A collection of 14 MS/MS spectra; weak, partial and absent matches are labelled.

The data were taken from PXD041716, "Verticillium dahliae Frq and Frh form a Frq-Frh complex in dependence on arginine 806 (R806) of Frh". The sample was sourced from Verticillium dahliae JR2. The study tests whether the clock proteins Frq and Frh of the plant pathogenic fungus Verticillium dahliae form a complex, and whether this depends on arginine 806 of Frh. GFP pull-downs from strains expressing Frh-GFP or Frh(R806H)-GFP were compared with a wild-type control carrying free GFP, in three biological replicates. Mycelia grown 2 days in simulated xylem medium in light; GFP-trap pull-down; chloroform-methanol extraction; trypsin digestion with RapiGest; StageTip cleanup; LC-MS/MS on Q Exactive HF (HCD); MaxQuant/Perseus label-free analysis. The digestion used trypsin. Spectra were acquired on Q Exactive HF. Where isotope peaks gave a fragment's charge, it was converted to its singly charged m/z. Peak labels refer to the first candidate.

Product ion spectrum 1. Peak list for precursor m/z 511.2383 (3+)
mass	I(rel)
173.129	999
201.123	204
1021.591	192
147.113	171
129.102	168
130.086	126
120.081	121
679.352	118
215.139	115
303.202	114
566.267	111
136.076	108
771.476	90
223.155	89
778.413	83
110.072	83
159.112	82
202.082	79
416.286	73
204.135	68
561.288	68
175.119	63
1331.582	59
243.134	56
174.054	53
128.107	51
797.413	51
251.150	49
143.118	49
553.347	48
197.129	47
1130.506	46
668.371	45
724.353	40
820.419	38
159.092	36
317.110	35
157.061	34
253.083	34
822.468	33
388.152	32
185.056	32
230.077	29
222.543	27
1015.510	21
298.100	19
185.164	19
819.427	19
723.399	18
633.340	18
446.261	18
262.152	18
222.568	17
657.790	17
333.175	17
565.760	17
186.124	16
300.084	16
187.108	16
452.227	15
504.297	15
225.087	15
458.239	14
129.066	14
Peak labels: imm H at 110.072, y1-H2O at 129.102, y1-NH3 at 130.086, y1 at 147.113, imm W at 159.092, a2 at 173.129, b2 at 201.123, internal-SN at 202.082, internal-HL-CO at 223.155, internal-ND at 230.077, internal-HL at 251.150, y3 at 303.202, internal-SND at 317.110, y4 at 416.286, y5 at 553.347, y9^2 at 565.760, y6 at 668.371, y7 at 797.413, y9 at 1130.506, y11 at 1331.582
Suggested sequence: SLSNDW[+31.9898]EDHLGVK
Assignment confidence: probable, 85%
Other contenders: something unlisted [outside chance, 15%]
PTMs: dioxidation on W6
Formula: C65H98N18O25
Precursor mass error: -1.3 ppm
Order taken from the database: S1-L2, S3-N4, D5-W6, G11-V12

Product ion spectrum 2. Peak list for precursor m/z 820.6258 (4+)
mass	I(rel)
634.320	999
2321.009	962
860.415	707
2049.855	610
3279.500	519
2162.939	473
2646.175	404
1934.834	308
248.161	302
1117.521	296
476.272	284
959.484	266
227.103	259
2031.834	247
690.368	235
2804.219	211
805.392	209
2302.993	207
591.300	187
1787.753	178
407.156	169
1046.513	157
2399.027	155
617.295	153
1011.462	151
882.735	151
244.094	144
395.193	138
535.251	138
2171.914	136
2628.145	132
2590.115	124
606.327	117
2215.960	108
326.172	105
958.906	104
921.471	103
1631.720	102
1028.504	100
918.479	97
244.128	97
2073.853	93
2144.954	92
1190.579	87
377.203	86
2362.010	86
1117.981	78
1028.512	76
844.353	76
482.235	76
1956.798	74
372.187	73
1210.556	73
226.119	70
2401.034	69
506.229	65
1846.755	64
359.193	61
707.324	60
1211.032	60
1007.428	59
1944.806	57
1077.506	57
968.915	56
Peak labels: b2-H2O at 226.119, b2-NH3 at 227.103, internal-DQ at 244.094, b2 at 244.128, y2 at 248.161, internal-VPE at 326.172, y3-H2O at 359.193, b3 at 372.187, y3 at 377.203, internal-DQY at 407.156, y4 at 476.272, b4 at 535.251, y5 at 591.300, a5 at 606.327, b5-NH3 at 617.295, b5 at 634.320, y6 at 690.368, y7 at 805.392, b7 at 860.415, y8 at 918.479, y17-H2O^2 at 958.906, b8 at 959.484, b9-H2O at 1028.504, b9 at 1046.513, y11 at 1190.579, y22^2 at 1210.556, y16 at 1787.753, y17 at 1934.834, y18-H2O at 2031.834, y18 at 2049.855, y19 at 2162.939, b20-H2O at 2215.960, y21-H2O at 2302.993, y21 at 2321.009, b21 at 2362.010, b23 at 2590.115, y24-H2O at 2628.145, y24 at 2646.175, b25 at 2804.219, precursor at 3279.500
Suggested sequence: KDQYVPEVSALDFTQNSESGQLDVDVETK + a calcium ion in place of two protons (+37.947 Da) (site open)
Assignment confidence: probable, 90%
Other contenders: none
Organism: Verticillium dahliae

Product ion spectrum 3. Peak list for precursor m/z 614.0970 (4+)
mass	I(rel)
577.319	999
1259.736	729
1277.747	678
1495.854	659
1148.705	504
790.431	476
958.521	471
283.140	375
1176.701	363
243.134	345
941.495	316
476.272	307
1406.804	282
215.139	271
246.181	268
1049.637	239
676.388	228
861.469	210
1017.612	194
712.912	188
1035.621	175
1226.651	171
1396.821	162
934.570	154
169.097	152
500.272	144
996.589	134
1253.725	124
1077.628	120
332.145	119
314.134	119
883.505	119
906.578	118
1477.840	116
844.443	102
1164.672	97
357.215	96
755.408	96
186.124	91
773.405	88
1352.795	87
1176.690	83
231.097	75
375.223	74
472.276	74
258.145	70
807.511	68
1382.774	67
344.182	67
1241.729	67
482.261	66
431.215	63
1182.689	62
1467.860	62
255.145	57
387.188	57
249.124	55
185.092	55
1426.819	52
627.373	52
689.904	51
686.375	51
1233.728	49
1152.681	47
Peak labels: internal-AP at 169.097, a2 at 215.139, internal-ET at 231.097, b2 at 243.134, y2 at 246.181, internal-TGV at 258.145, internal-PAN at 283.140, internal-TTE-H2O at 314.134, internal-TTE at 332.145, b3 at 344.182, y3-H2O at 357.215, y3 at 375.223, internal-ETGV at 387.188, internal-VTTE at 431.215, a5 at 472.276, y4 at 476.272, b5-H2O at 482.261, b5 at 500.272, y5 at 577.319, y6 at 676.388, b14^2 at 712.912, y7-NH3 at 773.405, y7 at 790.431, y8-NH3 at 844.443, y8 at 861.469, y9-NH3 at 941.495, y9 at 958.521, b14-H2O at 1406.804, a15 at 1467.860, b15-H2O at 1477.840, b15 at 1495.854
Suggested sequence: IETGVLKPGMVVTVAPANVTTEVK
Assignment confidence: favoured, 75%
Other contenders: something unlisted [outside chance, 25%]

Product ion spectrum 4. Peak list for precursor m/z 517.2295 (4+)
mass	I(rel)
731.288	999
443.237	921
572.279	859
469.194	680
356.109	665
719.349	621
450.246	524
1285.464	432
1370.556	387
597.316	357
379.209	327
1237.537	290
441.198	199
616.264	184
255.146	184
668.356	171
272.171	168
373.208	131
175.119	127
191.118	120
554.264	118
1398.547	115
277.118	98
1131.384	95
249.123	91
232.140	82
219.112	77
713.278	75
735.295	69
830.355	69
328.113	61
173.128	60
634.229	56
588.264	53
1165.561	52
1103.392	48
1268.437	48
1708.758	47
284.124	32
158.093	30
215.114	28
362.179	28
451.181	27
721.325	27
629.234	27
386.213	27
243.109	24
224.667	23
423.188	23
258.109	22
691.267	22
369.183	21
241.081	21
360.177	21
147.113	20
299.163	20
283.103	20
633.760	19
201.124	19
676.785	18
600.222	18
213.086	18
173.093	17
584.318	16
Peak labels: y1-NH3 at 158.093, y1 at 175.119, a2 at 215.114, y2 at 232.140, b2 at 243.109, internal-EPG at 284.124, y5^2 at 299.163, y3-NH3 at 362.179, y3 at 379.209, y4 at 450.246, y5 at 597.316, y6 at 668.356, a10 at 1103.392, b10 at 1131.384, b12-NH3 at 1268.437, b12 at 1285.464, a13 at 1370.556, b13 at 1398.547, y16 at 1708.758
Suggested sequence: NQDFAEATSEPGLAFAFGR plus a calcium ion in place of two protons (+37.947 Da), site not determined
Assignment confidence: probable, 90%
Other contenders: none
Organism: Verticillium dahliae

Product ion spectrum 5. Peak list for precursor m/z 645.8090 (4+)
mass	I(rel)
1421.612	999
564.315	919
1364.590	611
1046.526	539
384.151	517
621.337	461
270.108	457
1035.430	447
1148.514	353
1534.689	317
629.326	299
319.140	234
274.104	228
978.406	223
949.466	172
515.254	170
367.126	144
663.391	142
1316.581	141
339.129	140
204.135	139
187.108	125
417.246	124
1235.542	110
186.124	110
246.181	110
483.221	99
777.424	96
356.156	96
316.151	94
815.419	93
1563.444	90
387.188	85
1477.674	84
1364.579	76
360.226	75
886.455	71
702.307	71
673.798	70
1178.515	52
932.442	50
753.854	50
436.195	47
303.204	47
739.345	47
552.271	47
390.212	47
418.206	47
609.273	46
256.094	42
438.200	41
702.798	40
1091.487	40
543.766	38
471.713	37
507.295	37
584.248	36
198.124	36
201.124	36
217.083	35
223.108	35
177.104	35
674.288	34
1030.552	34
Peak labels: b2 at 187.108, internal-LS at 201.124, internal-SE at 217.083, y2 at 246.181, internal-SEG-H2O at 256.094, internal-PGD at 270.108, internal-SEG at 274.104, b3 at 316.151, internal-GFN at 319.140, y3 at 360.226, internal-PGDN at 384.151, internal-LSEG at 387.188, internal-NVGF at 418.206, internal-PGDNV at 483.221, y4 at 507.295, y10-NH3^2 at 515.254, y5 at 564.315, b5 at 584.248, b10-H2O^2 at 609.273, b11-H2O^2 at 673.798, b11-NH3^2 at 674.288, b12-H2O^2 at 702.307, b12-NH3^2 at 702.798, y7 at 777.424, y9-NH3 at 932.442, y9 at 949.466, b8 at 1035.430, y10 at 1046.526, b9 at 1148.514, b10 at 1235.542, b11 at 1364.590, b12 at 1421.612, b13 at 1534.689
Suggested sequence: SVEMHH[+57.0215]EQLSEGLPGDNVGFNVK
Assignment confidence: uncertain, 50%
Other contenders: SVEMHHE[+57.0215]QLSEGLPGDNVGFNVK [outside chance, 10%]; SVEMH[+57.0215]HEQLSEGLPGDNVGFNVK [outside chance, 5%]; something unlisted [outside chance, 35%]
These differ only in where the modification sits.

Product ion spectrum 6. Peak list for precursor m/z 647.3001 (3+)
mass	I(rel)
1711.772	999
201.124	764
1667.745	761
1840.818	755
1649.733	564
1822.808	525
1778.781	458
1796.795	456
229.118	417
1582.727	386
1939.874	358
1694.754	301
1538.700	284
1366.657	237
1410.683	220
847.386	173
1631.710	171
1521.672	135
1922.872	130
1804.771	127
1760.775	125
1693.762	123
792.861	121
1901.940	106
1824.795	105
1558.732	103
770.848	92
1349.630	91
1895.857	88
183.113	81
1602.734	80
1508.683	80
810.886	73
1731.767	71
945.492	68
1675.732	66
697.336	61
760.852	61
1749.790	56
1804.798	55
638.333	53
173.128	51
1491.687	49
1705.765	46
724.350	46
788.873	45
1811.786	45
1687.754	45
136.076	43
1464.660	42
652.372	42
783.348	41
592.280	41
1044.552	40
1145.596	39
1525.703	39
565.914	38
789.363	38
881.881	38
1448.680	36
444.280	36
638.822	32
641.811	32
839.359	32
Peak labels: no assignments
Suggested sequence: none found

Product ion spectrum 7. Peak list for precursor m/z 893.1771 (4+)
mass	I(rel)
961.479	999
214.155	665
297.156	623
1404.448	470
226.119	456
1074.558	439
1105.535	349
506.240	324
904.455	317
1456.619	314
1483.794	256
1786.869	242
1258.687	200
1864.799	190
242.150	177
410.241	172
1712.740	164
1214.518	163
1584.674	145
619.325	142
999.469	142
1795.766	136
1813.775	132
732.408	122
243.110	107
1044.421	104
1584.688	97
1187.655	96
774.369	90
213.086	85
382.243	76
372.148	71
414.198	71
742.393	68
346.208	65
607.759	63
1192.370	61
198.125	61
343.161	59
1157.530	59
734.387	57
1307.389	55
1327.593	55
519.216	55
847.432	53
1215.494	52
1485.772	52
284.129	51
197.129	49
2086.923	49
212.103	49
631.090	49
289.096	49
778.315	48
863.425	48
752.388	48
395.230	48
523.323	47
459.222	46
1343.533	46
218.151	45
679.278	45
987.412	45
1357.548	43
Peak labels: internal-PQ-CO at 198.125, a2 at 214.155, y2 at 218.151, internal-PQ at 226.119, b2 at 242.150, internal-C[+57.0215]Q at 289.096, internal-PQA at 297.156, internal-LGGD at 343.161, y3 at 346.208, internal-IPQA at 410.241, b4 at 414.198, y4 at 506.240, internal-PQALL at 523.323, y5 at 619.325, b12^2 at 679.278, y6 at 732.408, y14^2 at 742.393, b7 at 778.315, y7 at 847.432, y8 at 904.455, y9 at 961.479, b17^2 at 987.412, b9 at 1044.421, y10 at 1074.558, y11 at 1187.655, y12 at 1258.687, b12 at 1357.548, b13 at 1456.619, y14 at 1483.794, b14 at 1584.674, b15 at 1712.740, b16-H2O at 1795.766, b16 at 1813.775
Suggested sequence: [+57.0215]-AIGDC[+57.0215]GFEHPSEVQQTC[+57.0215]IPQALLGGDIIC[+57.0215]QAK
Assignment confidence: favoured, 65%
Other contenders: AIGD[+57.0215]C[+57.0215]GFEHPSEVQQTC[+57.0215]IPQALLGGDIIC[+57.0215]QAK [outside chance, 10%]; something unlisted [outside chance, 25%]
These differ only in where the modification sits.

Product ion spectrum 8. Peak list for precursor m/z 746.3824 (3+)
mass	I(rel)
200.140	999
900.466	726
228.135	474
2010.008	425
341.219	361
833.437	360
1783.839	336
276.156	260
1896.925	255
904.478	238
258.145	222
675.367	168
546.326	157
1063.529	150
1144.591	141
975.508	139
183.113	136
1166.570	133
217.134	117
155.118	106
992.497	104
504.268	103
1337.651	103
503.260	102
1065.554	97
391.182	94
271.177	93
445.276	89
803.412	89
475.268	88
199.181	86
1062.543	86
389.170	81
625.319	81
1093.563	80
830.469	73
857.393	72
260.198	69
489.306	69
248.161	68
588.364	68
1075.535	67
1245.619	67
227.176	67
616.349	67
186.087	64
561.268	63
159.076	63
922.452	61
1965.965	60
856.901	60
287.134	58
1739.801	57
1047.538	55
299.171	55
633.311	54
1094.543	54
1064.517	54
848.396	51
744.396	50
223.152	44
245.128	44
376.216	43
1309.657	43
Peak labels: internal-TG at 159.076, internal-IL-CO at 199.181, a2 at 200.140, internal-PF-CO at 217.134, internal-IL at 227.176, b2 at 228.135, internal-PF at 245.128, y2-H2O at 258.145, y2 at 276.156, b3 at 341.219, y3 at 391.182, y4 at 504.268, internal-PGLEID at 625.319, y5 at 633.311, y7 at 803.412, y16-NH3^2 at 848.396, y16^2 at 856.901, y8 at 900.466, b10 at 992.497, y9 at 1047.538, b11-H2O at 1075.535, y10 at 1144.591, y17 at 1783.839, y18 at 1896.925, y19 at 2010.008
Suggested sequence: NILIATGSEATPFPGLEIDEK with a sodium ion in place of a proton (+21.982 Da); the site is not settled
Assignment confidence: probable, 90%
Other contenders: none
Organism: Verticillium dahliae

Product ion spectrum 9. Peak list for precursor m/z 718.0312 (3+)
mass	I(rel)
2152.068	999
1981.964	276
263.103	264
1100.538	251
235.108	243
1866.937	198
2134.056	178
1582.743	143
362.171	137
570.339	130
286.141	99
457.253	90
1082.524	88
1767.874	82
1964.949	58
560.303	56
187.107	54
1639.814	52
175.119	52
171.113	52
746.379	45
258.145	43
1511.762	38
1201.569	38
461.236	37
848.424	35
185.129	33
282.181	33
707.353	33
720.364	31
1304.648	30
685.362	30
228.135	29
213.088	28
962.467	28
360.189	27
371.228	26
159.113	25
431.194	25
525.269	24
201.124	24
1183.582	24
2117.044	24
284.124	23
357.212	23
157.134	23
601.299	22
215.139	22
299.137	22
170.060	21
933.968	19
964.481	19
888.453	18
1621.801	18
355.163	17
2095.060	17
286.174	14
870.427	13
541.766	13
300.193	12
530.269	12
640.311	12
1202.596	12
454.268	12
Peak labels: no assignments
Suggested sequence: none found

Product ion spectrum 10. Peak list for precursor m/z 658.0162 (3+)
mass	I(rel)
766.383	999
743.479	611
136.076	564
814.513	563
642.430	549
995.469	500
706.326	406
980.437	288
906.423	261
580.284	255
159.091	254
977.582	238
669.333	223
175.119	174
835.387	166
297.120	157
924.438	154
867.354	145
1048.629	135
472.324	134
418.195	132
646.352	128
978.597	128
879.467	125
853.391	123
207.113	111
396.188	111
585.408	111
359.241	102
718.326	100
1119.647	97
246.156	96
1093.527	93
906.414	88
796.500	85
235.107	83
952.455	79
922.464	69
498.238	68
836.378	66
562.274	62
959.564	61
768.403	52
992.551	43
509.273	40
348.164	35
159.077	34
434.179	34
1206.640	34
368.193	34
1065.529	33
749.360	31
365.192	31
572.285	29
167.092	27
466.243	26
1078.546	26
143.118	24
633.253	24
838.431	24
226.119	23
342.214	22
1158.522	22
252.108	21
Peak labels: imm Y at 136.076, internal-SA at 159.077, imm W at 159.091, a1 at 167.092, y1 at 175.119, internal-AY-CO at 207.113, internal-AY at 235.107, y2 at 246.156, b2 at 252.108, y3-NH3 at 342.214, y3 at 359.241, b3 at 365.192, b7-H2O^2 at 418.195, b4 at 466.243, y4 at 472.324, b9^2 at 498.238, b5-H2O at 562.274, b5 at 580.284, y5 at 585.408, y6 at 642.430, y7 at 743.479, y8-H2O at 796.500, y8 at 814.513, b7-H2O at 835.387, b7-NH3 at 836.378, b7 at 853.391, b8-H2O at 906.423, b8 at 924.438, y9-H2O at 959.564, y9 at 977.582, b9 at 995.469, y10 at 1048.629, y11 at 1119.647, b10 at 1158.522
Suggested sequence: [+57.0215]-HGLTNWSAAYATGLLLAR
Assignment confidence: uncertain, 45%
Other contenders: H[+57.0215]GLTNWSAAYATGLLLAR [outside chance, 25%]; something unlisted [outside chance, 30%]
These differ only in where the modification sits.

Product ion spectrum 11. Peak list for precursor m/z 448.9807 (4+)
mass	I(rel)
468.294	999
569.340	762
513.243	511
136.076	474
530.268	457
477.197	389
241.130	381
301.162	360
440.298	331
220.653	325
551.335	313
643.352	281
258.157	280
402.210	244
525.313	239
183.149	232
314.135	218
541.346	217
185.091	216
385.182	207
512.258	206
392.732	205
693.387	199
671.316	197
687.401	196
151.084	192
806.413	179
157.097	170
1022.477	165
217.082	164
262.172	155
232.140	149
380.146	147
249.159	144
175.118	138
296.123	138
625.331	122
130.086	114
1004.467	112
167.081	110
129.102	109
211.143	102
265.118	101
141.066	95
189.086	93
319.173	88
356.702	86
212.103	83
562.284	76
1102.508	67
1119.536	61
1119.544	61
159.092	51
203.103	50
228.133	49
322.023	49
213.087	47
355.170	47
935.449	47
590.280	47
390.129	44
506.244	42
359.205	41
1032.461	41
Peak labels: no assignments
Suggested sequence: no confident match

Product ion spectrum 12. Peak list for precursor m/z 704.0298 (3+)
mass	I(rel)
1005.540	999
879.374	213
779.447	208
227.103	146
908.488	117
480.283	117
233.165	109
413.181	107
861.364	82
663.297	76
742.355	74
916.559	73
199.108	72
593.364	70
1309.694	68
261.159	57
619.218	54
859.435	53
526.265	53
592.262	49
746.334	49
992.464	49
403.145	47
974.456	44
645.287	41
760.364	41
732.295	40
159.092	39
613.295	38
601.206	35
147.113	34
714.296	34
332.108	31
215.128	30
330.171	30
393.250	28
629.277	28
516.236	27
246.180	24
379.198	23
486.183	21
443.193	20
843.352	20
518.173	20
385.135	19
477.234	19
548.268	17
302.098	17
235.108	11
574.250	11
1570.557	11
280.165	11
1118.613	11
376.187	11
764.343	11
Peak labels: y1 at 147.113, imm W at 159.092, internal-PE-CO at 199.108, internal-PE at 227.103, a2 at 233.165, internal-SF at 235.108, y2 at 246.180, b2 at 261.159, internal-DDA at 302.098, internal-TDD at 332.108, y3 at 393.250, internal-TDDA at 403.145, internal-PEW at 413.181, b4 at 477.234, y4 at 480.283, internal-IPEW at 526.265, b5-H2O at 574.250, b5 at 592.262, y5 at 593.364, internal-PEWLS at 613.295, b6-H2O at 645.287, b6 at 663.297, b7-H2O at 746.334, internal-PEWLSF at 760.364, b7 at 764.343, y6 at 779.447, b8-H2O at 861.364, b8 at 879.374, y7 at 908.488, b9-H2O at 974.456, b9 at 992.464, y8 at 1005.540, y9 at 1118.613
Suggested sequence: FITDDATDLIPEWLSFVK
Assignment confidence: secure, 99%
Other contenders: none
PTMs: none
Formula: C100H148N20O30
Precursor mass error: +0.3 ppm
Order taken from the database: F1-I2, T3-D4

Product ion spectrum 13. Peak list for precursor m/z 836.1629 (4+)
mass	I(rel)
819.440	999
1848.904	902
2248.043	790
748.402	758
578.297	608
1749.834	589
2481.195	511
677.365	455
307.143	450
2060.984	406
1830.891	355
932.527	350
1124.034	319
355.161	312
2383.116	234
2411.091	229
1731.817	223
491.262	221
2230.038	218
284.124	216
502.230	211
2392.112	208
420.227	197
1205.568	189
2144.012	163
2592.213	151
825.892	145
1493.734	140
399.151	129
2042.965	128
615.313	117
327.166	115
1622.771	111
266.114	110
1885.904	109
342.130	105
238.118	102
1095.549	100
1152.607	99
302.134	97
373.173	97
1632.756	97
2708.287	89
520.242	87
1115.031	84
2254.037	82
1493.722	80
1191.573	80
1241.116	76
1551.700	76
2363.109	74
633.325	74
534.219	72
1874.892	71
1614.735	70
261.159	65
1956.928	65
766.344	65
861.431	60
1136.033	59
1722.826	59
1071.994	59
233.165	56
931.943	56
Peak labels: no assignments
Suggested sequence: unknown

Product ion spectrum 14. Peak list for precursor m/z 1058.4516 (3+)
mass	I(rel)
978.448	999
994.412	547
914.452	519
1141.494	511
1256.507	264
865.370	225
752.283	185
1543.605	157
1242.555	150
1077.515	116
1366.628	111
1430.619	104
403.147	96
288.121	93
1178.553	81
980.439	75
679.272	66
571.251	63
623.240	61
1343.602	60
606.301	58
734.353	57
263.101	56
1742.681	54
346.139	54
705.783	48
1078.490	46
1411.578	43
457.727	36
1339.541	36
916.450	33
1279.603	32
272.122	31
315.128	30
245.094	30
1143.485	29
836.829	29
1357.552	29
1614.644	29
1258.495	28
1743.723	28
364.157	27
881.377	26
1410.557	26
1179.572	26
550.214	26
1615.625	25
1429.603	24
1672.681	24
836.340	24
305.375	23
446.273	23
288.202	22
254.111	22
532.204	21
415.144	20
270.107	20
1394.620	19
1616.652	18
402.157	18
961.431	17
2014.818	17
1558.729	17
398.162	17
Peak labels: no assignments
Suggested sequence: unknown